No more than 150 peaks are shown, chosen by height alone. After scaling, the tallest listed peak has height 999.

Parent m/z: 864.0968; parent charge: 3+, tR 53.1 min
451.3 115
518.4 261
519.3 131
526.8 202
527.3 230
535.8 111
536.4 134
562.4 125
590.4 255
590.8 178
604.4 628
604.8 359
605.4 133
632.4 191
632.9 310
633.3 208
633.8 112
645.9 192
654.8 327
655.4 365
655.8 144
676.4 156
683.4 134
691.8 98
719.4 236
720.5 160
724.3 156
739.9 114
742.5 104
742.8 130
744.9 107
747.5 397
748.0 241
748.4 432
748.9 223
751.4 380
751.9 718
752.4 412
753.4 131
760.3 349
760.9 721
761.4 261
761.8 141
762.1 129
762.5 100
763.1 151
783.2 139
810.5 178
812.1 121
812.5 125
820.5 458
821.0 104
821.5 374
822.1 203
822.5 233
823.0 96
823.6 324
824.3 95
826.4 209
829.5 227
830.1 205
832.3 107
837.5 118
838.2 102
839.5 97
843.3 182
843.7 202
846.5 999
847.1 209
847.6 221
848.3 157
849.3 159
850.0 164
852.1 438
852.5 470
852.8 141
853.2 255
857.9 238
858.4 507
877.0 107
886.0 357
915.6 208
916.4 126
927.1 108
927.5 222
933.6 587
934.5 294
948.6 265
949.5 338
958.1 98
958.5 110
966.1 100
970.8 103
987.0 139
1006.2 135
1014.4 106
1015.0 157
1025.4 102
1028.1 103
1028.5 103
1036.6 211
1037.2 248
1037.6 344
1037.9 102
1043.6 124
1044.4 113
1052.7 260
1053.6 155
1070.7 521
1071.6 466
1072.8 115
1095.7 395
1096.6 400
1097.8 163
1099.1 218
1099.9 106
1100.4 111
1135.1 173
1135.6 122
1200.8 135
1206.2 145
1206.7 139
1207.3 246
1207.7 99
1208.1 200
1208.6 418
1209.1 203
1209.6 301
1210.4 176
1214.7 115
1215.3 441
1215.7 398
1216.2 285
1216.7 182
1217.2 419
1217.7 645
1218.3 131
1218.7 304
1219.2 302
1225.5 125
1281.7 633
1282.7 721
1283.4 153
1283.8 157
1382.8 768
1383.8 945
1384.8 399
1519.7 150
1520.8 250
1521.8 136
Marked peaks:
| m/z | ion |
|---|---|
| 518.4 | y4 |
| 535.8 | b7^2 |
| 562.4 | b2 |
| 632.4 | y5 |
| 654.8 | b9^2 |
| 676.4 | b3 |
| 719.4 | y6 |
| 747.5 | b4 |
| 748.0 | b11^2 |
| 760.3 | y13^2 |
| 820.5 | y7 |
| 846.5 | b5 |
| 915.6 | b6-H2O |
| 916.4 | b6-H2O M+1 |
| 933.6 | b6 |
| 934.5 | b6 M+1 |
| 948.6 | y8 |
| 1036.6 | b16^2 |
| 1070.7 | b7 |
| 1095.7 | y9 |
| 1281.7 | y11 |
| 1382.8 | y12 |
| 1519.7 | y13 |
Putative IDs:
1) [TMTpro]-QENAVSHHTGEFQTSNPVFR selected as M+1, probability 85%
Calculated monoisotopic mass: 2588.2693 Da
Backbone bonds with an ion: 14 of 19
Order not fixed by the main ion series: Q1-E2, G10-E11, P17-R20

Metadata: Sample source (organism): Macaca mulatta. Recorded for this sample: run type: fraction series; material: seminal fluid; mixed conditions: pre-THC, moderate THC, heavy THC and post-discontinuation samples plus pooled reference. Digest: trypsin. Spectrometer: Orbitrap Fusion. MS2 resolution: low (0.5 m/z tolerance).